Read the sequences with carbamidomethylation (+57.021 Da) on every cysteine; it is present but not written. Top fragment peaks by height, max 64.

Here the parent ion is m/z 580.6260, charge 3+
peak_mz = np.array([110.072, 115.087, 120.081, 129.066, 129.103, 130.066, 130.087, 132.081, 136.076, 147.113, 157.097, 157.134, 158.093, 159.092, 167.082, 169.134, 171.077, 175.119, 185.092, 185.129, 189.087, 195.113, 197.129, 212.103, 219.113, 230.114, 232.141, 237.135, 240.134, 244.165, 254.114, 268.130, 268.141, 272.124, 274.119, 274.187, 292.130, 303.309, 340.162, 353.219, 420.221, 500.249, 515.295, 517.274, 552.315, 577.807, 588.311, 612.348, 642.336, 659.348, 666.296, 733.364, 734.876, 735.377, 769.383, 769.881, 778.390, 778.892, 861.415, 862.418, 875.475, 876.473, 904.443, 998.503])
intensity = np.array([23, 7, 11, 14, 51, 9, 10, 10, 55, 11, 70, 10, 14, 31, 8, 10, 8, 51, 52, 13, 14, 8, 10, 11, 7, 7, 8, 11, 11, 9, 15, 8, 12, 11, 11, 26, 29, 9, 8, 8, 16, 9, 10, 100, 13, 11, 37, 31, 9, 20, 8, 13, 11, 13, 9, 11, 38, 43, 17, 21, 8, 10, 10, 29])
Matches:
1. SPSWQRPNQAAPSTGR (prob. 0.99)
PTMs: none
Mass error: +3.6 ppm
Bonds covered: 10 of 15
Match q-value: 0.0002
From protein: PDZ and LIM domain protein 5 (Pdlim5, Q8CI51)
Protein positions: 359-374
Taxon: Mus musculus
Measured neutral mass: 1738.856 Da
Fragment matches: 175.119 -> y1+, 232.141 -> y2+, 420.221 -> y4+, 517.274 -> y5+, 588.311 -> y6+, 659.348 -> y7+, 998.503 -> y10+, 577.807 -> y11++, 734.876 -> y13++, 778.390 -> y14++, 185.092 -> b2+, 272.124 -> b3+, 158.093 -> y1-NH3+, 500.249 -> y5-NH3+, 769.881 -> y14-NH3++, 167.082 -> b2-H2O+, 254.114 -> b3-H2O+, 157.097 -> a2+, 171.077 -> internal-ST-H2O, 189.087 -> internal-ST, 212.103 -> internal-PN, 240.134 -> internal-AAP, 274.119 -> internal-SW, 340.162 -> internal-PNQ, 159.092 -> immonium W, 735.377 -> y13++ M+1, 778.892 -> y14++ M+1

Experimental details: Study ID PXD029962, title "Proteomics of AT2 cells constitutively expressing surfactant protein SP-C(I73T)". The specimen is from Mus musculus. Experimental condition: strain: C57BL/6J; material: isolated lung alveolar type 2 cells; genotype: Sftpc I73T knock-in with Emc3 deletion in AT2 cells (I73T/CreERT;Emc3 flox/flox). Digestion of the proteins employed trypsin. Fragmentation by HCD; spectra measured on Q Exactive HF.